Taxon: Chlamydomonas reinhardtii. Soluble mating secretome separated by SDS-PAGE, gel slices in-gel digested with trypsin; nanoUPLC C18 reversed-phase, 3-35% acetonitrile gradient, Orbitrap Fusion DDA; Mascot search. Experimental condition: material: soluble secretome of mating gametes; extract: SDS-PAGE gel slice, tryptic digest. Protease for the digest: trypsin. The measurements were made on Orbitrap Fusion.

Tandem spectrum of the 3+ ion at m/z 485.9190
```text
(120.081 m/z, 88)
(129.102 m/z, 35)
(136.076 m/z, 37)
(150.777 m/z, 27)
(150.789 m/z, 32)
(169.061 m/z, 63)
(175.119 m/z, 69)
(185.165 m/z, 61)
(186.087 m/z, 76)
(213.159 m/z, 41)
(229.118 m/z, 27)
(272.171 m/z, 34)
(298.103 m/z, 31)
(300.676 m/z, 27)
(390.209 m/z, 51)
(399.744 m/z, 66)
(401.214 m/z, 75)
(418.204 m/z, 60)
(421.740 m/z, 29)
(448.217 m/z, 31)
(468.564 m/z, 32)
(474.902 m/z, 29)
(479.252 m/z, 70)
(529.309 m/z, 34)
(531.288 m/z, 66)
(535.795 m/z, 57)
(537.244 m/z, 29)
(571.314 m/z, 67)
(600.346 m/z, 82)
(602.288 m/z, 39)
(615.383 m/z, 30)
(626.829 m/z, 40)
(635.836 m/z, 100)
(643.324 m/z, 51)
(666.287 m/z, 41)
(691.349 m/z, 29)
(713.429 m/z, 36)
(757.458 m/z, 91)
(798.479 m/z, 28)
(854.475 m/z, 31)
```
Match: GQEALDELAKPER
Est. probability: 99%
Modified residues: none
Chemical formula: C61H102N18O23
Calculated monoisotopic mass: 1454.7365 Da
Precursor mass error: -0.9 ppm
Bonds covered: 10 of 12
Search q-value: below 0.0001
From protein: Ubiquitin-like domain-containing protein (CHLRE_03g205650v5, A0A2K3DZ26)
Organism: Chlamydomonas reinhardtii
Measured neutral mass: 1454.735 Da
Assigned peaks: 175.119 [y1 +R] | 401.214 [y3 +PE] | 529.309 [y4 +K] | 600.346 [y5 +A] | 300.676 [y5 2+] | 713.429 [y6 +L] | 421.740 [y7 2+ +E] | 479.252 [y8 2+ +D] | 535.795 [y9 2+ +L] | 571.314 [y10 2+ +A] | 635.836 [y11 2+ +E] | 186.087 [b2 +GQ] | 626.829 [y11-H2O 2+] | 691.349 [y12-NH3 2+] | 169.061 [b2-NH3] | 298.103 [b3-NH3] | 229.118 [int(LD)]
Probably mixed in: KGFYFM[+15.9949]EM[+15.9949]NTR (3+, m/z 485.88): 390.209 [y3] | 537.244 [y4] | 643.324 [b5] | 666.287 [y5]